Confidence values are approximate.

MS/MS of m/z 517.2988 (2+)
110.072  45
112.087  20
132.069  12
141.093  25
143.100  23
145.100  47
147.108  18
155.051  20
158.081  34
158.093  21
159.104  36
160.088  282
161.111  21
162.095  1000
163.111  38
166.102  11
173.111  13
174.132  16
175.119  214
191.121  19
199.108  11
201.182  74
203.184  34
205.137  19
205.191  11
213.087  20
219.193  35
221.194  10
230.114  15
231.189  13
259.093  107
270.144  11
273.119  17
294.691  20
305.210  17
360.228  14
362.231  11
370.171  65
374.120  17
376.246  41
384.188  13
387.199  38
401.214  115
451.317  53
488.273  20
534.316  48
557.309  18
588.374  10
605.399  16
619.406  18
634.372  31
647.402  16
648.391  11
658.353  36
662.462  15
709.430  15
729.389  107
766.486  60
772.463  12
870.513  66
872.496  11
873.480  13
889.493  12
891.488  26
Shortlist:
#1 [iTRAQ8plex]-ATGIPDR, 98%
Theoretical neutral mass: 1032.5871 Da
Error: -3.9 ppm
Measured neutral mass: 1032.583 Da
Order not fixed by the main ion series: P5-D6
Annotated peaks:
mz,ion
112.087,imm R-NH3
158.093,y1-NH3
175.119,y1
273.119,y2-NH3
370.171,y3-NH3
376.246,b1
387.199,y3
534.316,b3
557.309,y5
619.406,a4
647.402,b4
658.353,y6

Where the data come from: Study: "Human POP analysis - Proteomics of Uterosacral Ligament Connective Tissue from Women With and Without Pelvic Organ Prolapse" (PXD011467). The sample analysed here came from Homo sapiens. Sample conditions: material: uterosacral ligament connective tissue. The protease here was trypsin. MS used: Q Exactive.